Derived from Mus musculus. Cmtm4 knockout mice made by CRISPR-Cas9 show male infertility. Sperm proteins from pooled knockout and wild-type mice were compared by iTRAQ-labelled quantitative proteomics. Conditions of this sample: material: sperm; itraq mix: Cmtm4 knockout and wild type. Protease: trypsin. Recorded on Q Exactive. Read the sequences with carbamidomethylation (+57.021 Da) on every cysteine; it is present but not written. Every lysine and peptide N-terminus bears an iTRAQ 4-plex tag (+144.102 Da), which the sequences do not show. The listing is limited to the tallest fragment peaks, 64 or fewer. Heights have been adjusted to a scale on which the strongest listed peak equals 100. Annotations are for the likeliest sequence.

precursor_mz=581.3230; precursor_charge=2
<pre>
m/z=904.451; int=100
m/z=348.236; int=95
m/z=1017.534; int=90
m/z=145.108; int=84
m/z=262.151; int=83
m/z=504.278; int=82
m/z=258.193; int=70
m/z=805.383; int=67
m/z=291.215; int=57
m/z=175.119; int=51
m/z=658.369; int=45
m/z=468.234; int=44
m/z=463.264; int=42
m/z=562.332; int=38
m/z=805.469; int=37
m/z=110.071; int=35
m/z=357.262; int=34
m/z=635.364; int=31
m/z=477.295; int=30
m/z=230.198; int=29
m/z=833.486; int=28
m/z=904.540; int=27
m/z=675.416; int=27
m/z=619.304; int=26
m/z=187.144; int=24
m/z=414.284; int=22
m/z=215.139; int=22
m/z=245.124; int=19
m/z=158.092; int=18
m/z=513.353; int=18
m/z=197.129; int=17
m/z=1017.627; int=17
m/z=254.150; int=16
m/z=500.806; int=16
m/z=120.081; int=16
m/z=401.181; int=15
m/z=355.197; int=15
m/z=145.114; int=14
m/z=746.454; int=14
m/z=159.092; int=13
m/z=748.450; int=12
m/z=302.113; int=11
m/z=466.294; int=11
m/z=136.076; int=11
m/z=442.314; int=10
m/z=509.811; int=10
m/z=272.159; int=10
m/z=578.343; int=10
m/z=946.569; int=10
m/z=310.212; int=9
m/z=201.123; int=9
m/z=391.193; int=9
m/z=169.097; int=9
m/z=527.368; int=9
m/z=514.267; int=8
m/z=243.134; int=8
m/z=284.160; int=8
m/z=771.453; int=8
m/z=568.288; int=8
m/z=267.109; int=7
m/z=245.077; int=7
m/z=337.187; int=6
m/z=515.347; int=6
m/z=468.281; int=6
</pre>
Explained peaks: y_1 175.119; y_2 262.151; y_3 391.193; y_4 504.278; y_5 619.304; y_6 805.383; y_7 904.451; b_1 258.193; b_2 357.262; b_4 658.369; b_5 771.453; y_1-17 158.092; y_2-17 245.124; a_1 230.198; a_3 515.347; int. VWD 401.181; int. VWDL 514.267; immonium W 159.092; intact tag 145.108
Potential peptides:
1) IVWDLESR	99%
Modifications: only the fixed ones
Mass error: +0.2 ppm
Intensity explained: 44%
Bonds covered: 7 of 7
From protein: Cilia- and flagella-associated protein 70 (Cfap70, D3YVL2)
Position in protein: 279-286
Organism: Mus musculus
Measured neutral mass: 1160.631 Da
Order not fixed by the main ion series: none